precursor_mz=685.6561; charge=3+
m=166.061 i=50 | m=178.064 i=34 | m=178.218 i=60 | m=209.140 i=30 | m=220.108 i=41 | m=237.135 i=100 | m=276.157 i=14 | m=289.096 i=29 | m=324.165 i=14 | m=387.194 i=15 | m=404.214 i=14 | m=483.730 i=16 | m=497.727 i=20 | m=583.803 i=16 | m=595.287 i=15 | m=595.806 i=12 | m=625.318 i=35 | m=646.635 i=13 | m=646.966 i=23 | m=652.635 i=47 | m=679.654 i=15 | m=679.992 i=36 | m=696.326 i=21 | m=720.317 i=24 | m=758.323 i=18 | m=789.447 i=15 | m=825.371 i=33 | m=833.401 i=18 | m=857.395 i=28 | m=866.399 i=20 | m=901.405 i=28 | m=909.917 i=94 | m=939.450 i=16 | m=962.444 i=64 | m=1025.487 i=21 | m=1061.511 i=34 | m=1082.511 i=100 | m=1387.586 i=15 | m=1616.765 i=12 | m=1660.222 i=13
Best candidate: VHSGSFQNHVELSNDQEK
Confidence in the match: 99%
Modified residues: none
Theoretical neutral mass: 2053.9453 Da
Precursor mass error: +0.5 ppm
Explained intensity: 49%
Backbone bonds with an ion: 10 of 17
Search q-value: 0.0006
Precursor neutral mass: 2053.946 Da
Assignments: a2 at 209.140, b2 at 237.135, y2 at 276.157, b3 at 324.165, y3 at 404.214, b9++ at 497.727, y17+++ at 652.635, precursor-H2O+++ at 679.654, precursor-H2O+++ M+1 at 679.992, y6 at 720.317, y7 at 833.401, b8 at 857.395, y15++ at 866.399, y16-NH3++ at 901.405, y16++ at 909.917, y8 at 962.444, y9 at 1061.511

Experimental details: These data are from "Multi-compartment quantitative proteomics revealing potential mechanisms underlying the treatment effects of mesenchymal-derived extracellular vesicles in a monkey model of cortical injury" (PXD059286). The sample analysed here came from Macaca mulatta. Conditions of this sample: material: depleted plasma; health: cortical injury of primary motor cortex; time: 14 days after injury (before second infusion). The digestion used trypsin. Instrument and fragmentation method: Orbitrap Fusion Lumos, HCD.